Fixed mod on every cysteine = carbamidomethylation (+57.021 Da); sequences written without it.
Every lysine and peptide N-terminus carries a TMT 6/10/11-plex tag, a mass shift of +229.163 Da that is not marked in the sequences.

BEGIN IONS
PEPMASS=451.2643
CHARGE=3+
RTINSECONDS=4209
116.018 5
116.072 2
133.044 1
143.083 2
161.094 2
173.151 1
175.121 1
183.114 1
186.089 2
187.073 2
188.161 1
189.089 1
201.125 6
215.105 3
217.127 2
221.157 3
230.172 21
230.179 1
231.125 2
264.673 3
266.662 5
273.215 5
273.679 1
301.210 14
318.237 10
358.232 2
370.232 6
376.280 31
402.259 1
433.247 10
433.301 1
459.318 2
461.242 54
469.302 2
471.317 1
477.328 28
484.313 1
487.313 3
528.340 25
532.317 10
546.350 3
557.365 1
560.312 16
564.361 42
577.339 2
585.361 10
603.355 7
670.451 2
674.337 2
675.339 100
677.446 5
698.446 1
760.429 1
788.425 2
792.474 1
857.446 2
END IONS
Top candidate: ACVDISTK, secure, 99%
PTMs: only the fixed ones; Error: +9.4 ppm; Share of listed intensity explained: 77%; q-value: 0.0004; Protein match: Putative K(+)-stimulated pyrophosphate-energized sodium pump (hppA, B8FXV7); Location: 550-557; Organism: Desulfitobacterium hafniense; Neutral mass: 1350.771 Da; Order not fixed by the main ion series: none
Peak annotations:
133.044 Imm-C(cam)
161.094 int. ST-CO
183.114 int. IS-H2O
189.089 int. ST
201.125 int. IS
215.105 int. VD
230.172 whole tag
273.215 a1
273.679 y3-H2O(2+)
301.210 b1
376.280 y1
433.247 a2
459.318 y2-H2O
461.242 b2
477.328 y2
532.317 a3
546.350 y3-H2O
560.312 b3
564.361 y3
675.339 b4
677.446 y4
760.429 a5
788.425 b5
792.474 y5
857.446 b6-H2O

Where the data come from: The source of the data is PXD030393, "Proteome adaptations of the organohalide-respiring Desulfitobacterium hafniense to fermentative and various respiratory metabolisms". Material from Desulfitobacterium hafniense DCB-2 was analysed. Sample conditions: strain: DCB-2; material: cells; extract: OFF-Gel peptide fraction; fraction: 06. Protein cleavage by trypsin. Fragmentation was carried out by HCD, with Orbitrap Fusion Lumos as the instrument.